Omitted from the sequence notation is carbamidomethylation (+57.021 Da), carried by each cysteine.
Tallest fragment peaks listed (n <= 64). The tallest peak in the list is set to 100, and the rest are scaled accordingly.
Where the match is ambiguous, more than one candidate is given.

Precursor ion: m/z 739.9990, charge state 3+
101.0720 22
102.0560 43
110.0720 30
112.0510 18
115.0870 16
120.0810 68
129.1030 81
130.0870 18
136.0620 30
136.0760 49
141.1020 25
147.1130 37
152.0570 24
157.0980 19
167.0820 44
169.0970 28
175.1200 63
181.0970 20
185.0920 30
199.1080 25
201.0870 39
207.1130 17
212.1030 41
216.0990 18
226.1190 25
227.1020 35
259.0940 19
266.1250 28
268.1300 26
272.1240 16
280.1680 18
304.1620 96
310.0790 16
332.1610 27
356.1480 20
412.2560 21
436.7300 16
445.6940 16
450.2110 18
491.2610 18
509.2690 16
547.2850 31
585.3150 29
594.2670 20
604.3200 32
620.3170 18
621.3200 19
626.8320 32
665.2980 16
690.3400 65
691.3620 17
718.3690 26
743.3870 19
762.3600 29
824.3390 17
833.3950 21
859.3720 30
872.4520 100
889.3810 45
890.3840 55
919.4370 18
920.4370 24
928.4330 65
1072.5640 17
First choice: HQPSPPVSFSQPS[Phospho]PAGSMGSR (70%); alternatively HQPSPPVS[Phospho]FSQPSPAGSMGSR (10%); alternatively HQPSPPVSFS[Phospho]QPSPAGSMGSR (5%)
The peaks do not settle the modification site.
Annotated peaks for the leading candidate:
101.0720 22 imm Q
102.0560 43 ?
110.0720 30 imm H
112.0510 18 ?
115.0870 16 ?
120.0810 68 imm F
129.1030 81 ?
130.0870 18 ?
136.0620 30 ?
136.0760 49 ?
141.1020 25 ?
147.1130 37 ?
152.0570 24 ?
157.0980 19 ?
167.0820 44 ?
169.0970 28 ?
175.1200 63 y1
181.0970 20 ?
185.0920 30 ?
199.1080 25 ?
201.0870 39 ?
207.1130 17 ?
212.1030 41 ?
216.0990 18 ?
226.1190 25 ?
227.1020 35 ?
259.0940 19 ?
266.1250 28 b2
268.1300 26 ?
272.1240 16 ?
280.1680 18 ?
304.1620 96 ?
310.0790 16 ?
332.1610 27 ?
356.1480 20 ?
412.2560 21 ?
436.7300 16 ?
445.6940 16 ?
450.2110 18 b4
491.2610 18 ?
509.2690 16 ?
547.2850 31 ?
585.3150 29 ?
594.2670 20 y6
604.3200 32 ?
620.3170 18 ?
621.3200 19 ?
626.8320 32 ?
665.2980 16 y7
690.3400 65 ?
691.3620 17 ?
718.3690 26 ?
743.3870 19 b7
762.3600 29 y8
824.3390 17 ?
833.3950 21 ?
859.3720 30 ?
872.4520 100 ?
889.3810 45 ?
890.3840 55 ?
919.4370 18 ?
920.4370 24 ?
928.4330 65 y10-H3PO4
1072.5640 17 ?

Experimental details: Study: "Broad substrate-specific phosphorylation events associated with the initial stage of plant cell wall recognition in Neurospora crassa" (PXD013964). The sample was obtained from Neurospora crassa. The peptides come from proteins digested with trypsin. The mass spectrometer was Q Exactive.